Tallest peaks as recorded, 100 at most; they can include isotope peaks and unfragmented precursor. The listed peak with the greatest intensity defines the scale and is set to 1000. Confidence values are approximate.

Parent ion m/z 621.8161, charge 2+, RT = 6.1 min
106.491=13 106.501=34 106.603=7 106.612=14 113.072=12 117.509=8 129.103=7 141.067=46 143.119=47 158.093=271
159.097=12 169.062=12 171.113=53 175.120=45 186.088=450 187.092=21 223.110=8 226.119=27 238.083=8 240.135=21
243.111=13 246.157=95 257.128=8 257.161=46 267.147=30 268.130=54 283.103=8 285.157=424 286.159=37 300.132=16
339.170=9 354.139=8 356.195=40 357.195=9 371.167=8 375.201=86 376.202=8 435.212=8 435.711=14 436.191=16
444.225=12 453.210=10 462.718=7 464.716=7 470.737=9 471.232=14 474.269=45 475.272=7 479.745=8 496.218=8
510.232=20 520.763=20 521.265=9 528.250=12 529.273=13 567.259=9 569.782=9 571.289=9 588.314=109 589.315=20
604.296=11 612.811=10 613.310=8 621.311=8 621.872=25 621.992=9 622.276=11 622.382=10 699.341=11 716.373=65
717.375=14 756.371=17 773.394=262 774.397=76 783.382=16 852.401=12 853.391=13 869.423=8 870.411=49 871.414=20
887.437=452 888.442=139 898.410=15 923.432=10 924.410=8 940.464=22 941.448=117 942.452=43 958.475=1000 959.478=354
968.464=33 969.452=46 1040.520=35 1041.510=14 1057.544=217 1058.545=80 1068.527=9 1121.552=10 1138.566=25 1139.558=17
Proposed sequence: NAVANGQNVEAR (0.99)
Modified residues: none
Elemental formula: C49H83N19O19
Precursor mass error: +5.1 ppm
Matched intensity: 89%
Bond coverage: 10 of 11
Source protein: 1,3-propanediol dehydrogenase (DEACI_0773, A0A8S0VVU0)
Position in protein: 233-244
Organism: Acididesulfobacillus acetoxydans
Neutral mass: 1241.618 Da
Order not shown by the fragments: N1-A2
Fragment ions:
y(1) 175.120
y(2) 246.157
y(3) 375.201
y(4) 474.269
y(5) 588.314
y(6) 716.373
y(7) 773.394
y(8) 887.437
y(8)(2+) 444.225
y(9) 958.475
y(9)(2+) 479.745
y(10) 1057.544
y(10)(2+) 529.273
b(2) 186.088
b(3) 285.157
b(4) 356.195
y(5)-NH3 571.289
y(6)-NH3 699.341
y(7)-NH3 756.371
y(8)-H2O 869.423
y(8)-NH3 870.411
y(8)-H2O(2+) 435.212
y(8)-NH3(2+) 435.711
y(9)-H2O 940.464
y(9)-NH3 941.448
y(9)-H2O(2+) 470.737
y(9)-NH3(2+) 471.232
y(10)-NH3 1040.520
y(10)-NH3(2+) 520.763
b(2)-NH3 169.062
b(3)-H2O 267.147
b(3)-NH3 268.130
b(4)-NH3 339.170
b(5)-NH3 453.210
b(6)-NH3 510.232
a(2) 158.093
a(3) 257.161
parent-H2O(2+) 612.811
int. AV-CO 143.119
int. AV 171.113
int. QN 243.111
int. NGQ 300.132
int. ANGQ 371.167
a(2) M+1 159.097
b(2) M+1 187.092
b(3) M+1 286.159
b(4) M+1 357.195
y(3) M+1 376.202
y(4) M+1 475.272
y(10)-NH3(2+) M+1 521.265
y(5) M+1 589.315
parent-H2O(2+) M+1 613.310
y(6) M+1 717.375
y(7) M+1 774.397
y(8)-NH3 M+1 871.414
y(8) M+1 888.442
y(9)-NH3 M+1 942.452
y(9) M+1 959.478
y(10) M+1 1058.545

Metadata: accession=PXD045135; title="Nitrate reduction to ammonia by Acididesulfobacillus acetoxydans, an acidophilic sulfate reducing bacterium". Species sampled: Acididesulfobacillus acetoxydans. Sample conditions: strain: DSM 29876; material: cells; medium: anoxic basal medium with glycerol and yeast extract; time: mid-exponential phase; treatment: sulfate as electron acceptor (20 mM sulfate). The digest was prepared with trypsin. Fragmentation: HCD; instrument: Orbitrap Exploris 480.